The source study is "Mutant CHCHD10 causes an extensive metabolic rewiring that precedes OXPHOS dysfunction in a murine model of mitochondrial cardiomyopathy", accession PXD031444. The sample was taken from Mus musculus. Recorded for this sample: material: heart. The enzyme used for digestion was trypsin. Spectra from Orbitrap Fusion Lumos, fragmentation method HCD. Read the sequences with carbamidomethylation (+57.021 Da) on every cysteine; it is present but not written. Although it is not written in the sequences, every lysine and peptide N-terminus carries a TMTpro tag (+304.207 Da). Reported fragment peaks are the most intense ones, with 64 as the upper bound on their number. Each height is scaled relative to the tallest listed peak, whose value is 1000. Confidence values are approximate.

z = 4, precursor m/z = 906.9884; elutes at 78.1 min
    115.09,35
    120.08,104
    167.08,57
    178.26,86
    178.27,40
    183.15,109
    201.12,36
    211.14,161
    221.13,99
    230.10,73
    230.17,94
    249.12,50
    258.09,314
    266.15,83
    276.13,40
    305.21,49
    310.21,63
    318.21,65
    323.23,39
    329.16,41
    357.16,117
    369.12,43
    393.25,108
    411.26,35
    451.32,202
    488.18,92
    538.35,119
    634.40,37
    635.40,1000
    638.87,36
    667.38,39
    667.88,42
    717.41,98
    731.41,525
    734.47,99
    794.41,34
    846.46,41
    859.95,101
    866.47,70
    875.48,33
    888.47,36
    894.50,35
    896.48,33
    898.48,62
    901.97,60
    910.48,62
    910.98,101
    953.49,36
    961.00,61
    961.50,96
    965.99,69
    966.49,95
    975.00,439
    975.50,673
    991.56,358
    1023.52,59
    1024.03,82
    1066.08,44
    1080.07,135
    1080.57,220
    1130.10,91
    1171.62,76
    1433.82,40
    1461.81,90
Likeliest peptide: SVLRPSQFGGQPCTEPLVTFQPCVPSK
Posterior probability: 0.99
Close rivals: none found
Modifications: only the fixed ones | Molecular formula: C149[13C]14H260N38[15N]4O46S2 | Calculated monoisotopic mass: 3623.9089 Da | Protein: Complement component C6 (C6, E9Q6D8) | Neutral mass: 3623.924 Da | Stretches of unproven order: S1-G9, P12-C13, V18-Q21
Assignments:
635.40  y3
975.50  b15 2+ M+1
731.41  b11 2+
975.00  b15 2+
991.56  y6
258.09  int PC
1080.57  b17 2+ M+1
451.32  y1
211.14  int PL
1080.07  b17 2+
538.35  y2
357.16  int PCV
183.15  int PL-CO
120.08  Imm-F
859.95  b13 2+
910.98  b14 2+ M+1
221.13  int TF-CO
734.47  y4
966.49  b15-NH3 2+
488.18  int PCTE
1461.81  b11
1024.03  b16 2+ M+1
1171.62  b19-NH3 2+
230.10  int PC-CO
965.99  b15-H2O 2+
318.21  y3 2+
310.21  int PLV
910.48  b14 2+
901.97  b14-NH3 2+
1023.52  b16 2+
249.12  int TF
305.21  intact tag
667.88  b10 2+ M+1
1433.82  a11
276.13  int QF
667.38  b10 2+
638.87  b9 2+
201.12  int VT
411.26  int PLVT
894.50  y5